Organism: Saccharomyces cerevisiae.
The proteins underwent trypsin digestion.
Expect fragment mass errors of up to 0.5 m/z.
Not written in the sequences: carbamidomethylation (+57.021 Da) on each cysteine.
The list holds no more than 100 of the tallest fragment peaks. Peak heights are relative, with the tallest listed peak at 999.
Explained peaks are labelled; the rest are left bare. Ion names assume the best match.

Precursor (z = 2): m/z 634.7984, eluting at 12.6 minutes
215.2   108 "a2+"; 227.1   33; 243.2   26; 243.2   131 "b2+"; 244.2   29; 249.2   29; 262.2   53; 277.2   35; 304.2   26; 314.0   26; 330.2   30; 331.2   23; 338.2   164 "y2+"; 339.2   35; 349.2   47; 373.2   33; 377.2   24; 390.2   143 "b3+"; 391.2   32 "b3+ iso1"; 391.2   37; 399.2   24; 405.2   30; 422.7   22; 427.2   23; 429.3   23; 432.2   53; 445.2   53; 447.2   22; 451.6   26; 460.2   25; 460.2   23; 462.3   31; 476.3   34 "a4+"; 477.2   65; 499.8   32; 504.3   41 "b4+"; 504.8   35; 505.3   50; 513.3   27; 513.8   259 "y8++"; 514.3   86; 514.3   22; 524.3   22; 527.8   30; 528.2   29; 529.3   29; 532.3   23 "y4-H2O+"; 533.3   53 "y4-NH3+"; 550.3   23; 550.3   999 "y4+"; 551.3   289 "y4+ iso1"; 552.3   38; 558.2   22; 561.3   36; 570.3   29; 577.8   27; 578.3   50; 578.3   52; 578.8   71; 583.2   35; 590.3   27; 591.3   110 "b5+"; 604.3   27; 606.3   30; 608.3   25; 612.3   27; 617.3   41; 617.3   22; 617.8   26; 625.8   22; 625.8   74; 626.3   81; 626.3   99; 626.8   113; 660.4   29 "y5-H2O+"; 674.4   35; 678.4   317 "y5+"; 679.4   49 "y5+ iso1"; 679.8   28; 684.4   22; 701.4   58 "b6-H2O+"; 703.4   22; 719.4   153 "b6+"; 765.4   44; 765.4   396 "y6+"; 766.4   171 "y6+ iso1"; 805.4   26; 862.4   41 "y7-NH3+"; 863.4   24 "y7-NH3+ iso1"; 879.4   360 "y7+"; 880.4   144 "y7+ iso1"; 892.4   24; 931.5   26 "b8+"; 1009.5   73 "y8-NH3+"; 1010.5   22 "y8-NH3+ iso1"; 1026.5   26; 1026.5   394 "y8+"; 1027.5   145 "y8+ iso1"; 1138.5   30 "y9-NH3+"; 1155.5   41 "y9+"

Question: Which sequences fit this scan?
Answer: LEFNSQPDYR (prob. 0.99)

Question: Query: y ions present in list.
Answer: y2, y4, y5, y6, y7, y8 and y9.